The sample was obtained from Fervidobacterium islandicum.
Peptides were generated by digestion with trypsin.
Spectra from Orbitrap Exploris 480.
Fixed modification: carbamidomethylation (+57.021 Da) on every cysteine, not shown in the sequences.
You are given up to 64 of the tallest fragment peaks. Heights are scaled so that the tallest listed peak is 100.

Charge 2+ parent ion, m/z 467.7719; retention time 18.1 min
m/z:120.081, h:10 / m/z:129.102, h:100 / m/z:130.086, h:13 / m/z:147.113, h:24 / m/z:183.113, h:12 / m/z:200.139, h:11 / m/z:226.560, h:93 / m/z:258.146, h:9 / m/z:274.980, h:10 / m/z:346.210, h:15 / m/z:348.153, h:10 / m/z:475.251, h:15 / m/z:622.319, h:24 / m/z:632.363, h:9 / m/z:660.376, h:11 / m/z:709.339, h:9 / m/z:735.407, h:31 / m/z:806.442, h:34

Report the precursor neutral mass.
933.529 Da; that is (m/z − 1.00728) times 2.

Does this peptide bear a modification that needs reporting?
No, none to report.

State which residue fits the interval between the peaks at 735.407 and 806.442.
A gap of 71.035 fits alanine (A), residue mass 71.037.

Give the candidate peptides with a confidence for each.
* KAIFEAQK [0.99]

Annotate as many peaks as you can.
120.081 [immonium F], 129.102 [y1-H2O], 130.086 [y1-NH3], 147.113 [y1], 183.113 [b2-NH3], 200.139 [b2], 258.146 [y2-NH3], 346.210 [y3], 475.251 [y4], 622.319 [y5], 660.376 [b6], 735.407 [y6], 806.442 [y7]

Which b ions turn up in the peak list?
b2 and b6.

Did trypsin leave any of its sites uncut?
The sequence shows 1: after K1.

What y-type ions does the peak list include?
y1, y3, y4, y5, y6 and y7.

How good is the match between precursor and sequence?
Calc. m/z 467.7715, error +0.9 ppm.